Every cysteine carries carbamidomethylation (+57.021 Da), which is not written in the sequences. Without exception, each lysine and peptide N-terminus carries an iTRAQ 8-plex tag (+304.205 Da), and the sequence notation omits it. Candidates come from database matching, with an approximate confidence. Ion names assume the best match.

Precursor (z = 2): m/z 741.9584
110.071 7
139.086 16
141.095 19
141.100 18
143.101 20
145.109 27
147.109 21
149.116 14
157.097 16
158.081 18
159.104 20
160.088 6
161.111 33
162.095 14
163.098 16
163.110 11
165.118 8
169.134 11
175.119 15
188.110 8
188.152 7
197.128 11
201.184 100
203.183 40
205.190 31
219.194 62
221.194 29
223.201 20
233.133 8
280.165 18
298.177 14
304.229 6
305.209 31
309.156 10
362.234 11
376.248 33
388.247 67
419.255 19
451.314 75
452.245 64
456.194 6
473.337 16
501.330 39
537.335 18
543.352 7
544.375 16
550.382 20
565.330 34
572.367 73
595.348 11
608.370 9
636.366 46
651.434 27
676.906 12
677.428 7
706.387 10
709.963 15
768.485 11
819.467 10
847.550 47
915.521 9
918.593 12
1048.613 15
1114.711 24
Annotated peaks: y1 +K (451.314) | y2 +V (550.382) | y3 +T (651.434) | y5 +PV (847.550) | y6 +A (918.593) | b1 +M[Oxidation] (452.245) | b2 +L (565.330) | b3 +A (636.366) | b2-CH4SO (501.330) | b3-CH4SO (572.367) | b5-CH4SO (768.485) | b6-H2O (915.521) | a2 (537.335) | a3 (608.370) | precursor-CH4SO 2+ (709.963) | internal PVT-H2O (280.165) | internal PVT (298.177) | whole tag (305.209)
Candidate sequences:
1. M[Oxidation]LAPVTVK, 99%
Modifications: oxidation on M1 | Mass error: -5.3 ppm | Matched intensity: 38% | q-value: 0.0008 | Protein: 2-oxo-4-hydroxy-4-carboxy-5-ureidoimidazoline decarboxylase (PTTT1_LOCUS35469, A0A8J9T0Z6) | Protein's organism: Phaeodactylum tricornutum | Order taken from the database: P4-V5

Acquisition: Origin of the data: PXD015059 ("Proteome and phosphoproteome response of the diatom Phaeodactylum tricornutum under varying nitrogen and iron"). The sample was taken from Phaeodactylum tricornutum. Protein digestion was performed with trypsin. Measured on LTQ Orbitrap Velos.